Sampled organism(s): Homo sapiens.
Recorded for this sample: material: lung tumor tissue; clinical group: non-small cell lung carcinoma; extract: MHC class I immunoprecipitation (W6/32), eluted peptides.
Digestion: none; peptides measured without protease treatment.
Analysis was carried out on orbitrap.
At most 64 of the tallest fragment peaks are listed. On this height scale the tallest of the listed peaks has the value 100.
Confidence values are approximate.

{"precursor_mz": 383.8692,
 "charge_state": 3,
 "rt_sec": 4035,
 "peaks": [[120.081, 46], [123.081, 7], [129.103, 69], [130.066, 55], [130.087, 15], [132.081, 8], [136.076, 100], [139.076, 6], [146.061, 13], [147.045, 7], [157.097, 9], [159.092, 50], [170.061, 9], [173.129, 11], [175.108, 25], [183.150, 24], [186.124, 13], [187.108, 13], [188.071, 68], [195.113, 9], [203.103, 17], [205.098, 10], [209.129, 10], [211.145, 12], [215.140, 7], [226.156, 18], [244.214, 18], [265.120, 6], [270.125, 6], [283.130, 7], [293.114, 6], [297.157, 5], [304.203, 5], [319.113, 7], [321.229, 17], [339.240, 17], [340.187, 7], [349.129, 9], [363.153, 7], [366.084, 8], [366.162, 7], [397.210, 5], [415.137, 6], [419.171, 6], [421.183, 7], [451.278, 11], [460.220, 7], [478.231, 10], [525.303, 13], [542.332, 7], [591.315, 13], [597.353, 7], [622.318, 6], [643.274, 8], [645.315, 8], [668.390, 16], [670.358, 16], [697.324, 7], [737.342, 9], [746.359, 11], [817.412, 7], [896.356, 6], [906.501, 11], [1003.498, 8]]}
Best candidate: KPLEGKYEW - 0.98
Mods: none; Elemental formula: C55H80N12O15; Calculated monoisotopic mass: 1148.5866 Da; Mass error: -0.7 ppm; Backbone bonds with an ion: 4 of 8; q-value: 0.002; Source protein: Cyclin-dependent kinase inhibitor 1B (CDKN1B, P46527); Residues: 68-76; Measured neutral mass: 1148.586 Da
Peaks accounted for:
205.098 → y1 +W
226.156 → b2 +KP
339.240 → b3 +L
525.303 → b5 +EG
1003.498 → y8-H2O
209.129 → b2-NH3
321.229 → b3-H2O
340.187 → int(PLE)
397.210 → int(PLEG)
478.231 → int(EGKY)
136.076 → Y immonium
159.092 → W immonium